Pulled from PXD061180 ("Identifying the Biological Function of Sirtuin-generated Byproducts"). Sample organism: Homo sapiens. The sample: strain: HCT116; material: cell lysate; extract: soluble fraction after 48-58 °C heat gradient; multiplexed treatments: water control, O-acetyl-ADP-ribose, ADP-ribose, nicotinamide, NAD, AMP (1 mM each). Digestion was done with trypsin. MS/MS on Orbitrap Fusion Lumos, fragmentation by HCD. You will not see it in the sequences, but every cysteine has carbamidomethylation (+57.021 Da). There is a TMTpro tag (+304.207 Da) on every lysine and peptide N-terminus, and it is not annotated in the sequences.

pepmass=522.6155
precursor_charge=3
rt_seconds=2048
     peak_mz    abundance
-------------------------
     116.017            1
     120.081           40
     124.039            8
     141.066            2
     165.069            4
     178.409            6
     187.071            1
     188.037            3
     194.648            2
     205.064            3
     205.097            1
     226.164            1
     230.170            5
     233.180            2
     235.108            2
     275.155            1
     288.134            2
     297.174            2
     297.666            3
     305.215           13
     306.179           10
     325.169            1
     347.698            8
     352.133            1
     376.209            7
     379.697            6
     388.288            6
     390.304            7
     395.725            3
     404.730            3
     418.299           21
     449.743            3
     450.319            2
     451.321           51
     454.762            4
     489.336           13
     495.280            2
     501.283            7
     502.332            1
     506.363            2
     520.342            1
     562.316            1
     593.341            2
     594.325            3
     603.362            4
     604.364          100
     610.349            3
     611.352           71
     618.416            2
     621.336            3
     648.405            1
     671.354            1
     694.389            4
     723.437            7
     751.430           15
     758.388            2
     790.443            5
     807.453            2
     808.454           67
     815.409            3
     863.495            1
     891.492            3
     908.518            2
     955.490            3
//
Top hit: IADFGM(+15.99)CK
Estimated confidence: 90%
Lower-ranked matches: LADFGM(+15.99)CK (confidence 10%)
Backbone bonds with an ion: 7 of 7
Ion assignments (best match): 451.32 is y1, 226.16 is y1 2+, 611.35 is y2, 306.18 is y2 2+, 758.39 is y3, 379.70 is y3 2+, 815.41 is y4, 418.30 is b1, 489.34 is b2, 604.36 is b3, 751.43 is b4, 808.45 is b5, 955.49 is b6, 593.34 is y2-H2O, 594.33 is y2-NH3, 297.67 is y2-NH3 2+, 694.39 is y3-CH4SO, 347.70 is y3-CH4SO 2+, 790.44 is b5-H2O, 891.49 is b6-CH4SO, 390.30 is a1, 723.44 is a4, 501.28 is p-CH4SO 3+, 187.07 is internal AD, 205.06 is internal GM(+15.99), 205.10 is internal FG, 352.13 is internal FGM(+15.99), 120.08 is imm(F), 305.22 is cleaved tag